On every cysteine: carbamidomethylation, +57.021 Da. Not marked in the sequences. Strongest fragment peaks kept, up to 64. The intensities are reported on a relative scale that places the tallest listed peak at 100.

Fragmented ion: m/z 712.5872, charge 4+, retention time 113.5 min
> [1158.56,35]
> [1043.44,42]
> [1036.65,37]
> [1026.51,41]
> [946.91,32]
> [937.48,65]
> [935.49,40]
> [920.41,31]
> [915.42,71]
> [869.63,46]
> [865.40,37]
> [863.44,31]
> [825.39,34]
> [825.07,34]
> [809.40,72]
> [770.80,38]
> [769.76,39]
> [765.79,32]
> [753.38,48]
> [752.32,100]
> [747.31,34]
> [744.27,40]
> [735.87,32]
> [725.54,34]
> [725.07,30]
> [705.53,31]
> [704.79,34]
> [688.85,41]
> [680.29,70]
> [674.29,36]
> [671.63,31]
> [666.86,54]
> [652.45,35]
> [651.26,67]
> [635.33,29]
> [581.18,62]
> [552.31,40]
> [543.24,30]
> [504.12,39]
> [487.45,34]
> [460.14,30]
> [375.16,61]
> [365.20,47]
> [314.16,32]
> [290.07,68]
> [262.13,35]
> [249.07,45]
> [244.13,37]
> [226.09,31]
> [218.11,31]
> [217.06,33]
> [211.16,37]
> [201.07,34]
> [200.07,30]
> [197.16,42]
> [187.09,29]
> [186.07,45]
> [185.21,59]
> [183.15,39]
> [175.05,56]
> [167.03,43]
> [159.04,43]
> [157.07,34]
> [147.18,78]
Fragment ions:
m/z 175.05: y1
m/z 262.13: y2
m/z 375.16: y3
m/z 504.12: y4
m/z 651.26: y5
m/z 752.32: y6
m/z 915.42: y7
m/z 1043.44: y8
m/z 1158.56: y9
m/z 211.16: b2
m/z 249.07: b5²⁺
m/z 680.29: b13²⁺
m/z 744.27: b14²⁺
m/z 157.07: y1-H2O
m/z 183.15: a2
m/z 652.45: y5 isotope
m/z 753.38: y6 isotope
Proposed peptide: LPTGKDLCGQSTTQAMDQYTFELSR (0.99)
Modified residues: only the fixed ones | Molecular formula: C120H191N33O43S2 | Mass error: -0.6 ppm | Bond coverage: 13 of 24 | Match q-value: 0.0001 | Species: Mus musculus | Observed mass: 2846.320 Da | Order taken from the database: L1-P2, T3-K5, D6-T13, A15-M16

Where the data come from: The sample was prepared from Mus musculus. The peptides come from proteins digested with trypsin. Fragment masses are of low resolution, good to about 0.5 m/z.